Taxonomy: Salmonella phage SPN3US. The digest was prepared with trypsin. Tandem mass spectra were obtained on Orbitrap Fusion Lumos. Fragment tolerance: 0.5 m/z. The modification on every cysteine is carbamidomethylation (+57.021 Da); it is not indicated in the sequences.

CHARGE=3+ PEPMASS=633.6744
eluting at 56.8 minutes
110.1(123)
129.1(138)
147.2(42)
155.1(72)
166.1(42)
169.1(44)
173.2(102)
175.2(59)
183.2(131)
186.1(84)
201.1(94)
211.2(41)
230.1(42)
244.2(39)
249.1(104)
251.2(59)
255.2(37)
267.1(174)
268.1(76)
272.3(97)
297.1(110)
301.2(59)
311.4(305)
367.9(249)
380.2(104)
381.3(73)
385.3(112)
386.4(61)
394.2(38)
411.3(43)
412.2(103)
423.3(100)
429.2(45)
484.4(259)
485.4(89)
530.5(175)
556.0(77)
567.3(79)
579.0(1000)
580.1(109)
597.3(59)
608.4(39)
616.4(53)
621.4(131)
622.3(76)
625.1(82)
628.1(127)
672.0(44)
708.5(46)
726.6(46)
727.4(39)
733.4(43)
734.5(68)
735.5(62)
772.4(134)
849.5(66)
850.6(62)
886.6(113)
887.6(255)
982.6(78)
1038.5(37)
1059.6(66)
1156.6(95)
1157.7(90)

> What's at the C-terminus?
The residue is arginine (R).

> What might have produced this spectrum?
  EANDQGKPPLDIHVLPR | very strong

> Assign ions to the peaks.
y_1 175.2
y_2 272.3
y_3 385.3
y_4 484.4
y_5 621.4
y_5 2+ 311.4
y_6 734.5
y_6 2+ 367.9
y_7 849.5
y_9 1059.6
y_9 2+ 530.5
y_10 1156.6
y_10 2+ 579.0
b_2 201.1
b_13 2+ 708.5
y_2-NH3 255.2
b_2-H2O 183.2
b_3-H2O 297.1
b_6-H2O 597.3
a_2 173.2
immonium H 110.1
y_4 13C 485.4

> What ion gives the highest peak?
The ion y_10 2+ gives the peak at m/z 579.0; it corresponds to the last 10 residues (PPLDIHVLPR), charge 2+.

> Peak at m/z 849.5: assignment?
It is y_7 at m/z 849.5: the last 7 residues (DIHVLPR), charge 1+.